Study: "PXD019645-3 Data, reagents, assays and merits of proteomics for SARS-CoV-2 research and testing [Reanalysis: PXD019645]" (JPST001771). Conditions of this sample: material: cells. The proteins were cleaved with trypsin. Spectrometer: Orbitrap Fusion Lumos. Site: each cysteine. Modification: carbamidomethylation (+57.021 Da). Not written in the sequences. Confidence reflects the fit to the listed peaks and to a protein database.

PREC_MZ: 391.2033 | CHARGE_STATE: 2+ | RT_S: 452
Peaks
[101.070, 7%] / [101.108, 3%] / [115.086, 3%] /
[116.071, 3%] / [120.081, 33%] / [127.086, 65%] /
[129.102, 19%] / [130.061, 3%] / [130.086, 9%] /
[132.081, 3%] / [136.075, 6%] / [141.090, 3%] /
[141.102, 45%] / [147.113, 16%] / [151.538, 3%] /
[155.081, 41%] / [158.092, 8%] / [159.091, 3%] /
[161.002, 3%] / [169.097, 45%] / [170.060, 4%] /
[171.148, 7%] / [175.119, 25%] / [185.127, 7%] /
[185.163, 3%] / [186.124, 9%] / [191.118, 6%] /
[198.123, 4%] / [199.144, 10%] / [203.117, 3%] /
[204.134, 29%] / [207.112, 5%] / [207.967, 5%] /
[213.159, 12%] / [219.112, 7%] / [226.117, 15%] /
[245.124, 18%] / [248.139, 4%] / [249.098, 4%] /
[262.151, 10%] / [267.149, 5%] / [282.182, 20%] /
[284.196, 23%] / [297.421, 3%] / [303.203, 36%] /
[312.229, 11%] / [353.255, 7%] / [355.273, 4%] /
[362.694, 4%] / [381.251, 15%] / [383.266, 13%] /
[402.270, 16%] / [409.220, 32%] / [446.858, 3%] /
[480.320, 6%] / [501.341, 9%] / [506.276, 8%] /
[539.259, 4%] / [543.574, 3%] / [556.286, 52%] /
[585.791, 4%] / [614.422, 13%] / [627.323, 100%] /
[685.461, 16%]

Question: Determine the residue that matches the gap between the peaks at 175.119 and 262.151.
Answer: Gap of 87.032 observed, consistent with residue mass 87.032 for serine (S).

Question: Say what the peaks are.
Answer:
175.12 → y1
262.15 → y2
409.22 → y3
556.29 → y4
627.32 → y5
362.69 → y6²⁺
155.08 → b2
226.12 → b3
158.09 → y1-NH3
245.12 → y2-NH3
539.26 → y4-NH3
127.09 → a2
198.12 → a3
141.10 → int PA-CO
169.10 → int PA
191.12 → int AF-CO
219.11 → int AF
120.08 → immonium F

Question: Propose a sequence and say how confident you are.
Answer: GPAFFSR (near certain)

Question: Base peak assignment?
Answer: The peak at m/z 627.323 is y5: the last 5 residues (AFFSR), charge 1+.

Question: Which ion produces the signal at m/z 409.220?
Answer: m/z 409.220 is assigned as y3, that is, the last 3 residues (FSR), charge 1+.